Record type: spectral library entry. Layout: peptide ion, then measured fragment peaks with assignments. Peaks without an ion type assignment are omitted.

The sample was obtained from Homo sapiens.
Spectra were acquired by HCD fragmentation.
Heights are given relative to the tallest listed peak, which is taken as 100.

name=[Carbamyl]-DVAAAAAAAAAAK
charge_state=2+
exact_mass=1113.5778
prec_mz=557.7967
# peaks
129.102 | 24 = y(1)-H2O / 130.086 | 4 = y(1)-NH3 / 143.081 | 8 = internal AA / 147.112 | 12 = y(1) / 201.123 | 7 = y(2)-NH3
214.117 | 12 = internal AAA / 218.149 | 10 = y(2) / 230.113 | 11 = a(2) / 240.097 | 33 = b(2)-H2O / 258.108 | 100 = b(2)
285.155 | 19 = internal AAAA / 289.186 | 13 = y(3) / 311.133 | 4 = b(3)-H2O / 329.145 | 80 = b(3) / 360.223 | 14 = y(4)
400.182 | 42 = b(4) / 431.259 | 8 = y(5) / 471.217 | 16 = b(5) / 502.297 | 13 = y(6) / 542.255 | 8 = b(6)
573.334 | 18 = y(7) / 613.294 | 5 = b(7) / 644.371 | 29 = y(8) / 715.409 | 33 = y(9) / 786.442 | 30 = y(10)
857.486 | 11 = y(11)
ID confidence: firm, 99%

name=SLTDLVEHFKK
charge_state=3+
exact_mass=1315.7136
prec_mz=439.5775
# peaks
110.071 | 4 = imm. H / 129.102 | 13 = y(1)-H2O / 130.086 | 7 = y(1)-NH3 / 147.113 | 8 = y(1) / 173.128 | 100 = a(2)
185.165 | 5 = internal LV-CO / 189.087 | 5 = internal TD-CO / 201.123 | 18 = b(2) / 213.159 | 2 = internal LV / 217.082 | 14 = internal TD
229.118 | 4 = internal DL / 249.098 | 4 = internal EH-H2O / 257.139 | 3 = internal HF-CO / 257.196 | 3 = y(2)-H2O / 267.108 | 5 = internal EH
275.207 | 4 = y(2) / 276.170 | 7 = internal FK / 284.161 | 1 = b(3)-H2O / 285.134 | 8 = internal HF / 302.170 | 2 = b(3)
312.155 | 3 = internal LTD-H2O / 330.165 | 11 = internal LTD / 366.176 | 5 = internal VEH / 394.224 | 3 = y(6)^2+ / 396.166 | 3 = internal EHF-H2O
413.230 | 4 = internal HFK / 414.177 | 7 = internal EHF / 422.276 | 8 = y(3) / 441.765 | 2 = y(7)-H2O^2+ / 450.768 | 10 = y(7)^2+
479.261 | 2 = internal LVEH / 508.283 | 4 = y(8)^2+ / 513.245 | 4 = internal VEHF / 541.326 | 3 = y(4)-H2O / 542.268 | 3 = internal EHFK
549.801 | 3 = y(9)-H2O^2+ / 558.805 | 11 = y(9)^2+ / 670.365 | 6 = y(5)-H2O / 688.376 | 16 = y(5) / 769.437 | 2 = y(6)-H2O
787.445 | 14 = y(6) / 900.530 | 6 = y(7) / 1015.550 | 2 = y(8)
ID confidence: firm, 99%